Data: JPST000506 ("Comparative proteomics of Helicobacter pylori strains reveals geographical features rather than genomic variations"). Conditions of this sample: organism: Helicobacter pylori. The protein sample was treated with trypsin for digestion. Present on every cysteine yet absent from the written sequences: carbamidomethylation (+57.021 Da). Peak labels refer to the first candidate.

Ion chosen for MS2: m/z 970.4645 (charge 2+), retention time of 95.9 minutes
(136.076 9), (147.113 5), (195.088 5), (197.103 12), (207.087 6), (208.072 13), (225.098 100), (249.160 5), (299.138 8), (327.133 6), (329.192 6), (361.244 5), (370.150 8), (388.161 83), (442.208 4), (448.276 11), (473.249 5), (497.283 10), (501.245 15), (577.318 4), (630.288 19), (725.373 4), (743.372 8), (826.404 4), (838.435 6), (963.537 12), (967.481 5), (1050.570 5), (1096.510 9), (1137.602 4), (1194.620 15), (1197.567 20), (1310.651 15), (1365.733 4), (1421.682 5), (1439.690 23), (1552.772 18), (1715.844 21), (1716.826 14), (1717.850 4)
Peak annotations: 147.113 [y1 +K]; 361.244 [y3 +TI]; 448.276 [y4 +S]; 577.318 [y5 +E]; 838.435 [y7 +NF]; 967.481 [y8 +E]; 1096.510 [y9 +E]; 1197.567 [y10 +T]; 1310.651 [y11 +L]; 1439.690 [y12 +E]; 1552.772 [y13 +I]; 1715.844 [y14 +Y]; 225.098 [b2 +SH]; 388.161 [b3 +Y]; 501.245 [b4 +I]; 630.288 [b5 +E]; 743.372 [b6 +L]; 1421.682 [y12-H2O]; 207.087 [b2-H2O]; 370.150 [b3-H2O]; 826.404 [b7-H2O]; 197.103 [a2]; 473.249 [a4]; 136.076 [imm Y]
Likeliest peptide: SHYIELTEENFESTIK
Confidence: 99%
Modifications: none
Chemical formula: C86H130N20O31
Matched intensity: 78%
Bonds covered: 12 of 15
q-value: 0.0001
Species: Helicobacter pylori
Precursor neutral mass: 1938.914 Da
Order not shown by the fragments: S1-H2, N10-F11, T14-I15